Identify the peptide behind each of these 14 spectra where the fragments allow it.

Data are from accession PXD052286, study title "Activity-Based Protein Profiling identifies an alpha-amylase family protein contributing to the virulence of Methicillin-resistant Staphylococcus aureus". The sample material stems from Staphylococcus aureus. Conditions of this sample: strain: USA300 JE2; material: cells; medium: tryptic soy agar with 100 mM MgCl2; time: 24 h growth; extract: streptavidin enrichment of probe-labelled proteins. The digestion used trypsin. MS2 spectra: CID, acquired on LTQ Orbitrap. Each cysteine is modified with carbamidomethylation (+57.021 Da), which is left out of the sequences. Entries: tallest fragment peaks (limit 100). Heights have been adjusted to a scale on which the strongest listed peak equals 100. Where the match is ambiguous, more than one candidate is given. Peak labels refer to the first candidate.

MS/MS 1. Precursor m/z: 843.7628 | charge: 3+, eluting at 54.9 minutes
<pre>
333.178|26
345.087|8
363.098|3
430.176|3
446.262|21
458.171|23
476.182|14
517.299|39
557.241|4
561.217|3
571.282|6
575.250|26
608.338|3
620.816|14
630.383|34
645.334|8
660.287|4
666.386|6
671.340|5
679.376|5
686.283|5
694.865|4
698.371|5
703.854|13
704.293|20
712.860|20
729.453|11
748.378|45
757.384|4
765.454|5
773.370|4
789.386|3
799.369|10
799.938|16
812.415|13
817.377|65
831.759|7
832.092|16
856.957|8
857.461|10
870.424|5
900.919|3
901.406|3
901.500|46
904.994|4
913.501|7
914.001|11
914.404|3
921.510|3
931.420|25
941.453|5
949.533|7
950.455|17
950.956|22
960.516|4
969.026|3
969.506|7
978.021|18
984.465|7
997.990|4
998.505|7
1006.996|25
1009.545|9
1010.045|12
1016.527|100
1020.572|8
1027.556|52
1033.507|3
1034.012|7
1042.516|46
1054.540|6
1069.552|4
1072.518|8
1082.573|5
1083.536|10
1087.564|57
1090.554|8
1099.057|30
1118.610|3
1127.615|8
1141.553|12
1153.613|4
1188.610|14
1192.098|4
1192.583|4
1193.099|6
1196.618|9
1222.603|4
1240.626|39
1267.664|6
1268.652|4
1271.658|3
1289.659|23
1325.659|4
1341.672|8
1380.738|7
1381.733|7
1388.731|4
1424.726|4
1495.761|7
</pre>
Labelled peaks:
y3 +DAK	333.178
y4 +L	446.262
y5 +A	517.299
y6 +L	630.383
y7 +V	729.453
y9 +GD	901.500
y10 +D	1016.527
y11 +A	1087.564
y12 +T	1188.610
y13 +T	1289.659
y13^2	645.334
y14 +V	1388.731
y14^2	694.865
y16^2 +PL	799.938
y17^2 +N	856.957
y18^2 +I	913.501
y19^2 +E	978.021
y20^2 +V	1027.556
y22^2 +SI	1127.615
b3 +DCS	363.098
b4 +I	476.182
b5 +V	575.250
b6 +E	704.293
b7 +I	817.377
b8 +N	931.420
b10 +PL	1141.553
b11 +V	1240.626
b12 +T	1341.672
y11-H2O	1069.552
y13-H2O	1271.658
y18-NH3^2	904.994
y19-NH3^2	969.506
y22-H2O^2	1118.610
b3-H2O	345.087
b4-H2O	458.171
b5-H2O	557.241
b6-H2O	686.283
b7-H2O	799.369
b14-H2O	1495.761
a7	789.386
y17^2+i	857.461
y18^2+i	914.001
Top candidate: DCSIVEINPLVTTADGDVLALDAK
Certainty: 0.99
Competing matches: none found

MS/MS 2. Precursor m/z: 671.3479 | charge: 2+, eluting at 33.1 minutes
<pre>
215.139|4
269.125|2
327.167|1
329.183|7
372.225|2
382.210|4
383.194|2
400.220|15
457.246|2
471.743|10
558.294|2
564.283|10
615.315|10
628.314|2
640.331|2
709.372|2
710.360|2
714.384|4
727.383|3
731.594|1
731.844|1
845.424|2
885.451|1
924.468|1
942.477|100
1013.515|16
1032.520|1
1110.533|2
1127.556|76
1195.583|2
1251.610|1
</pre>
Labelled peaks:
y3 +FYK	457.246
y4 +T	558.294
y5 +G	615.315
y6 +V	714.384
y7 +M	845.424
y8 +P	942.477
y8^2	471.743
y9 +A	1013.515
y10 +N	1127.556
y10^2	564.283
b2 +TI	215.139
b3 +N	329.183
b4 +A	400.220
b6 +PM	628.314
b7 +V	727.383
b9 +GT	885.451
b10 +F	1032.520
b11 +Y	1195.583
y8-H2O	924.468
y10-NH3	1110.533
b4-H2O	382.210
b4-NH3	383.194
b7-H2O	709.372
b7-NH3	710.360
a4	372.225
Top candidate: TINAPMVGTFYK
Certainty: 0.99
Competing matches: none found

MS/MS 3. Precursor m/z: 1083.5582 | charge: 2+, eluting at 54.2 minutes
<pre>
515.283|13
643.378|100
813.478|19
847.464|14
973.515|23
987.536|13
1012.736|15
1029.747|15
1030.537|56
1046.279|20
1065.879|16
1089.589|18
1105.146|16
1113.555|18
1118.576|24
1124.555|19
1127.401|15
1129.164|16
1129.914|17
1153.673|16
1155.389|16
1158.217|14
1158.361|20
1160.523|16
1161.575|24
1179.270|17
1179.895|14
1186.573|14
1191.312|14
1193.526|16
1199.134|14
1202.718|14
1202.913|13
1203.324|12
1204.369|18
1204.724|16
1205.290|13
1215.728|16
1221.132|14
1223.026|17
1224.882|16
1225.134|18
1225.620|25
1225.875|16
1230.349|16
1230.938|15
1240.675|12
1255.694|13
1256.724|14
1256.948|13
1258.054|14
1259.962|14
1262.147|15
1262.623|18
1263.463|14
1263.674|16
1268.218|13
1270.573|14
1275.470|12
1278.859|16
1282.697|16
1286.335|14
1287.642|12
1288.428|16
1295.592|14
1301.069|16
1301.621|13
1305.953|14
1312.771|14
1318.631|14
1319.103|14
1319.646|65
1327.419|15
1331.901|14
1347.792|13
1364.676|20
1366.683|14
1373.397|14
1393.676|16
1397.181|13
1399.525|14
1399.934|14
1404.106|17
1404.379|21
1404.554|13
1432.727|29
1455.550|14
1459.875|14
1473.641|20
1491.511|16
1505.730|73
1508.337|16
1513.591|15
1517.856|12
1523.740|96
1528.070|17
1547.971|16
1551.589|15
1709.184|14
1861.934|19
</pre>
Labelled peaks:
y7	643.378
y9 +GL	813.478
y10 +C	973.515
y11 +G	1030.537
y12 +M	1161.575
y13 +T	1262.623
y14 +G	1319.646
y15 +L	1432.727
b7	847.464
b14	1523.740
b18	1861.934
b9-H2O	987.536
b10-H2O	1118.576
b14-H2O	1505.730
Top candidate: FIISSWLGTMGCGLPGAIASK
Certainty: 0.90
Competing matches: none found

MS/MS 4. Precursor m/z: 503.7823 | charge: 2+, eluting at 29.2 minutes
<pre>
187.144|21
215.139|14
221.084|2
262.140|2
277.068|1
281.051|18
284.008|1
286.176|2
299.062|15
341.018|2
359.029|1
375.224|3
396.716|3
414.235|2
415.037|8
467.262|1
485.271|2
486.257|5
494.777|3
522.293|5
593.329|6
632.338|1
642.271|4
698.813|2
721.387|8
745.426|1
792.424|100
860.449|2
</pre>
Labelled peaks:
y2 +DK	262.140
y3 +L	375.224
y4 +F	522.293
y5 +A	593.329
y6 +Q	721.387
y7 +A	792.424
y7^2	396.716
b2 +TI	215.139
b3 +A	286.176
b4 +Q	414.235
b5 +A	485.271
b6 +F	632.338
b7 +L	745.426
b8 +D	860.449
b5-H2O	467.262
a2	187.144
p-H2O^2	494.777
Top candidate: TIAQAFLDK
Certainty: 0.99
Competing matches: none found

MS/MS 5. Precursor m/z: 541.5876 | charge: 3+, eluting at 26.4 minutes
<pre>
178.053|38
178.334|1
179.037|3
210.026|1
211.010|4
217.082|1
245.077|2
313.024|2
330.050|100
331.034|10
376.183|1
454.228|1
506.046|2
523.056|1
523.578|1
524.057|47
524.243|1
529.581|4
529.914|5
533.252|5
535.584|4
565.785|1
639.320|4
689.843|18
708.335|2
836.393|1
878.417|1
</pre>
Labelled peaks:
y10^2	565.785
y11^2 +F	639.320
y12^2 +T	689.843
b2 +DE	245.077
a2	217.082
p-H2O^3	535.584
Top candidate: DETFNVMSTSHLNK
Certainty: 0.60
Competing matches: none found

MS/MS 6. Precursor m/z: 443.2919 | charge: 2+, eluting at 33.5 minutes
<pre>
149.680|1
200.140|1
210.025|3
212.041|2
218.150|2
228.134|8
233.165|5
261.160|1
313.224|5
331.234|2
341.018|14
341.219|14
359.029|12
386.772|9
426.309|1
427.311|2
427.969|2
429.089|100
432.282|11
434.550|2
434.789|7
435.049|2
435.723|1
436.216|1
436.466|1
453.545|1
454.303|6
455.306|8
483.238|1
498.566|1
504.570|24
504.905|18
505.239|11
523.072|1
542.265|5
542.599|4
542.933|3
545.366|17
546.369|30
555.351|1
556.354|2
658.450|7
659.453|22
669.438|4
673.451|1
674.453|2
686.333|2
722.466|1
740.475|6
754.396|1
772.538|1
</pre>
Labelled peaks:
y2 +AK	218.150
y3 +L	331.234
y4 +T	432.282
y5 +I	545.366
y6 +L	658.450
b3 +GGL	228.134
b4 +L	341.219
b5 +I	454.303
b6 +T	555.351
y3-H2O	313.224
a3	200.140
a5	426.309
Top candidate: GGLLITLAK
Certainty: 0.99
Competing matches: none found

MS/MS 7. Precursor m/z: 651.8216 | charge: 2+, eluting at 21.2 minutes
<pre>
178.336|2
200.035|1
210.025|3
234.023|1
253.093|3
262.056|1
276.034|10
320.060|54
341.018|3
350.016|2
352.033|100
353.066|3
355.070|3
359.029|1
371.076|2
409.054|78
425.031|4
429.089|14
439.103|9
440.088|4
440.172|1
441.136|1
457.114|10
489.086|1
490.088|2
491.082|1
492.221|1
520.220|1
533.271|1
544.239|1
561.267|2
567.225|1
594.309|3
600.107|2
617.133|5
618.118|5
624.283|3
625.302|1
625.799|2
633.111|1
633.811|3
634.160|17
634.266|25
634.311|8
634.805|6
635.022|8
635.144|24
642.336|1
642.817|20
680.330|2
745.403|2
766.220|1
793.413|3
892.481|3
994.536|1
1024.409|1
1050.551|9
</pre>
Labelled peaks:
y6	680.330
y7 +L	793.413
y8 +V	892.481
y10 +GT	1050.551
y11^2 +H	594.309
b2 +DH	253.093
b5-H2O	492.221
p-H2O^2	642.817
Top candidate: DHGTVLMTVSDK
Certainty: 0.90
Competing matches: none found

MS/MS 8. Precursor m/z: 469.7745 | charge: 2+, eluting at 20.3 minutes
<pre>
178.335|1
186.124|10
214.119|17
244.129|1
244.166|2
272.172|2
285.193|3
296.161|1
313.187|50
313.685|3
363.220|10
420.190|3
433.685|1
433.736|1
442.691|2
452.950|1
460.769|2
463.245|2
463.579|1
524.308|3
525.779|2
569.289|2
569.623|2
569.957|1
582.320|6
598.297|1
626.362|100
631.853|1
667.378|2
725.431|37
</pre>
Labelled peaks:
y2 +PR	272.172
y6	626.362
y6^2	313.685
y7 +V	725.431
y7^2	363.220
b2 +NV	214.119
b3 +V	313.187
b7	667.378
b3-NH3	296.161
a2	186.124
a3	285.193
p-H2O^2	460.769
Top candidate: NVVPTGVPR
Certainty: 0.90
Competing matches: none found

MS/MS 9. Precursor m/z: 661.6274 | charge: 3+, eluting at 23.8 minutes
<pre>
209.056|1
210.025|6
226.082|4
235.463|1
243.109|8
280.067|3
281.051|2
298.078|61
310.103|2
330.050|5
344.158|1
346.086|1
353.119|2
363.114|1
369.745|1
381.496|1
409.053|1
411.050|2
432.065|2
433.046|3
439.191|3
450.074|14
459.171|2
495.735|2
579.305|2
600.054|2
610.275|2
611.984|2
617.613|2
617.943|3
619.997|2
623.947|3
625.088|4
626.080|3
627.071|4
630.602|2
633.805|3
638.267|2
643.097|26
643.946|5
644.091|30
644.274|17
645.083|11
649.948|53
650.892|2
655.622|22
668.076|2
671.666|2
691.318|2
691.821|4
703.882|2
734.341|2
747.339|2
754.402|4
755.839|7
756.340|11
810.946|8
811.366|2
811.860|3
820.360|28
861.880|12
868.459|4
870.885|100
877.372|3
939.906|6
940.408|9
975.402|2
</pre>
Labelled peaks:
y6	877.372
y6^2	439.191
y7^2 +I	495.735
y9^2 +YL	633.805
y10^2 +D	691.318
y11^2 +E	755.839
y12^2 +E	820.360
y13^2 +T	870.885
b2 +NQ	243.109
b3 +T	344.158
y13-H2O^2	861.880
b2-NH3	226.082
b8-H2O	975.402
p-H2O^3	655.622
y11^2+i	756.340
Top candidate: NQTEEDYLICNYHQR
Certainty: 0.99
Competing matches: none found

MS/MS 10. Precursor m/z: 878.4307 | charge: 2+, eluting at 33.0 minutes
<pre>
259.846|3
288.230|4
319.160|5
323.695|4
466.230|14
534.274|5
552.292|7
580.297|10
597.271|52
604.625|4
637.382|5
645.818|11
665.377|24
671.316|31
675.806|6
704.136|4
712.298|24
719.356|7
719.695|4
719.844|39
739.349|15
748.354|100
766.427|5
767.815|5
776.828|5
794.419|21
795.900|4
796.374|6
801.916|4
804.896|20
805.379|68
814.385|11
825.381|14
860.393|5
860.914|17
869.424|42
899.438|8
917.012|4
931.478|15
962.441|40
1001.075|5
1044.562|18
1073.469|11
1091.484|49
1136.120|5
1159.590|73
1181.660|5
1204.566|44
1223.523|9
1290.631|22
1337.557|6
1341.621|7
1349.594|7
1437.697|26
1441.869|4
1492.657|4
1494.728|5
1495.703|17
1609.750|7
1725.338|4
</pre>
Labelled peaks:
y3 +GDK	319.160
y4 +F	466.230
y5 +M	597.271
y6 +D	712.298
y7 +L	825.381
y8 +H	962.441
y9 +E	1091.484
y10 +L	1204.566
y11 +H	1341.621
y11^2	671.316
y12^2 +P	719.844
y13 +G	1495.703
y13^2	748.354
y14^2 +I	804.896
b5	552.292
b6 +L	665.377
b7 +E	794.419
b8 +H	931.478
b9 +L	1044.562
b10 +D	1159.590
b10^2	580.297
b11 +M	1290.631
b11^2	645.818
b12 +F	1437.697
b12^2	719.356
b13 +G	1494.728
b14 +D	1609.750
b14^2	805.379
y9-H2O	1073.469
y13-H2O^2	739.349
b14-H2O^2	796.374
a6	637.382
a7	766.427
p-H2O^2	869.424
Top candidate: FIGPHLEHLDMFGDK
Certainty: 0.99
Competing matches: none found

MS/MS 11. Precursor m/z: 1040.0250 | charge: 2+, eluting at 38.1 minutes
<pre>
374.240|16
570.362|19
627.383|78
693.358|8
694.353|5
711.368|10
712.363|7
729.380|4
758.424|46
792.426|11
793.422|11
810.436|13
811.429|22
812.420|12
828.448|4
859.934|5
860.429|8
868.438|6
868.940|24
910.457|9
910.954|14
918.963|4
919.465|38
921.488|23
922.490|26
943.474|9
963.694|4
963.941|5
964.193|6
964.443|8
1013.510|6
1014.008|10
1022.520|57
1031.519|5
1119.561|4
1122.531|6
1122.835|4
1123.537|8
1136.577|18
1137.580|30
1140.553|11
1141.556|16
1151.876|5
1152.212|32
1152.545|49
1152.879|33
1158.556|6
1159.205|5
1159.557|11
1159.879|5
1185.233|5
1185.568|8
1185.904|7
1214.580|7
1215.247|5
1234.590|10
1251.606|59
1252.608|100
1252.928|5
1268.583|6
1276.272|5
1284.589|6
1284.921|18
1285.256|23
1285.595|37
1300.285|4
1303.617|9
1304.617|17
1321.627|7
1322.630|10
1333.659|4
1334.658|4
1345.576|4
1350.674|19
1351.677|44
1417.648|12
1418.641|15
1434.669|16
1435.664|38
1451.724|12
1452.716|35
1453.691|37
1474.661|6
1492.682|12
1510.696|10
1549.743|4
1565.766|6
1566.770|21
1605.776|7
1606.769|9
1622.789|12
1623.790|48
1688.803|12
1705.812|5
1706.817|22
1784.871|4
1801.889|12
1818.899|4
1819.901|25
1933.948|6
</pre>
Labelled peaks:
y3 +INK	374.240
y5 +PV	570.362
y6 +G	627.383
y7 +M	758.424
y8 +Y	921.488
y10 +NT	1136.577
y11 +D	1251.606
y12 +V	1350.674
y13 +T	1451.724
y14 +N	1565.766
y15 +G	1622.789
y16^2 +L	868.438
y17^2 +T	918.963
b7	729.380
b8 +V	828.448
b9 +D	943.474
b11 +NT	1158.556
b12 +Y	1321.627
b16	1705.812
b17 +I	1818.899
y10-NH3	1119.561
y11-NH3	1234.590
y12-NH3	1333.659
y16-NH3^2	859.934
y17-NH3	1819.901
y17-NH3^2	910.457
b7-H2O	711.368
b8-H2O	810.436
b11-H2O	1140.553
b12-H2O	1303.617
b13-H2O	1434.669
p-NH3^2	1031.519
y16-NH3^2+i	860.429
y17-NH3^2+i	910.954
y8+i	922.490
b11-H2O+i	1141.556
b12+i	1322.630
y12-NH3+i	1334.658
Top candidate: ELTLGNTVDNTYMGPVINK
Certainty: 0.99
Competing matches: none found

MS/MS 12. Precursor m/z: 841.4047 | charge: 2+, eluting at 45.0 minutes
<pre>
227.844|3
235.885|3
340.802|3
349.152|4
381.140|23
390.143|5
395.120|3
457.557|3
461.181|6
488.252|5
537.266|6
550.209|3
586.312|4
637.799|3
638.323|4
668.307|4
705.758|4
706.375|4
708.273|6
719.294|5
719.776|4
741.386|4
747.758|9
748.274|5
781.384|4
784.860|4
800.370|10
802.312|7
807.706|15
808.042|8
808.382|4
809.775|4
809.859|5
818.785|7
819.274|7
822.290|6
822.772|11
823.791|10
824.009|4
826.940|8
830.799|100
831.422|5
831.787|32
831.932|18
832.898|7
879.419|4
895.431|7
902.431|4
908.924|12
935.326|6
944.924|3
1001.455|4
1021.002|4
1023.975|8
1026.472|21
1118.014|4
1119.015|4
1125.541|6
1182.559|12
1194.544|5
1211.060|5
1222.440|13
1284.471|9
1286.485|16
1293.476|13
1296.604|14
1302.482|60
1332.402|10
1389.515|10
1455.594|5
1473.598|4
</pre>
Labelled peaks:
y4	537.266
y5 +M	668.307
y6 +L	781.384
y7 +N	895.431
y8 +M	1026.472
y9 +V	1125.541
y10 +G	1182.559
y11 +N	1296.604
b8-H2O	638.323
Top candidate: AGGSINGVMNLMNEFK
Certainty: 0.90
Competing matches: none found

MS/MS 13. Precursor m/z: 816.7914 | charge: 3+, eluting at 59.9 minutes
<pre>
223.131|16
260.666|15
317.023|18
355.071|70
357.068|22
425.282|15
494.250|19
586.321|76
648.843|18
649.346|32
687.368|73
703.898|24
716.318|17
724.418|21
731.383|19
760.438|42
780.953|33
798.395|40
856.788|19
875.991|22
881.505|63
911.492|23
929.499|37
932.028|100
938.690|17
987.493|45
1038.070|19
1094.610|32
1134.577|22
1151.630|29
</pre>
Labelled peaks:
y5	586.321
y6 +T	687.368
y8 +LE	929.499
b13^2	703.898
b14^2 +L	760.438
b16^2 +LE	881.505
b17^2 +T	932.028
b19^2 +PD	1038.070
b20^2 +L	1094.610
b21^2 +N	1151.630
y7-H2O	798.395
y8-H2O	911.492
Top candidate: KLPDVLNVDEVLALLETPDLNK
Certainty: 0.90
Competing matches: none found

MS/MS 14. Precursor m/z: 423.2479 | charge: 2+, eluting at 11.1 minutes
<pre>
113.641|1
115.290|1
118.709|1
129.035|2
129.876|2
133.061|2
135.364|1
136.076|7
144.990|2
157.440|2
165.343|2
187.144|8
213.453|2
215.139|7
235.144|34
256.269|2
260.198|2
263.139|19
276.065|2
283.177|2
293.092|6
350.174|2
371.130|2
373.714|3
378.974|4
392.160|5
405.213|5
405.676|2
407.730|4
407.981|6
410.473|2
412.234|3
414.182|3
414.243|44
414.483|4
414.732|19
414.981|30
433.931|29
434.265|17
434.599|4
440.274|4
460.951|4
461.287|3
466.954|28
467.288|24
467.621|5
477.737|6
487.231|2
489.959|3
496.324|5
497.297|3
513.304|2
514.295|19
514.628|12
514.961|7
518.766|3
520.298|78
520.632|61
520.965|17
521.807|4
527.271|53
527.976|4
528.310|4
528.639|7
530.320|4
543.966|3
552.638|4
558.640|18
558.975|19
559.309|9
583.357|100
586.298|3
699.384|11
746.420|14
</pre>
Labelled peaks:
y2 +LK	260.198
y4 +HV	496.324
y5 +S	583.357
y6 +Y	746.420
y6^2	373.714
b2 +VY	263.139
b3 +S	350.174
b4 +H	487.231
b5 +V	586.298
b6 +L	699.384
y5-H2O^2	283.177
a2	235.144
p-H2O^2	414.243
p-NH3^2	414.732
imm(Y)	136.076
Top candidate: VYSHVLK
Certainty: 0.99
Competing matches: none found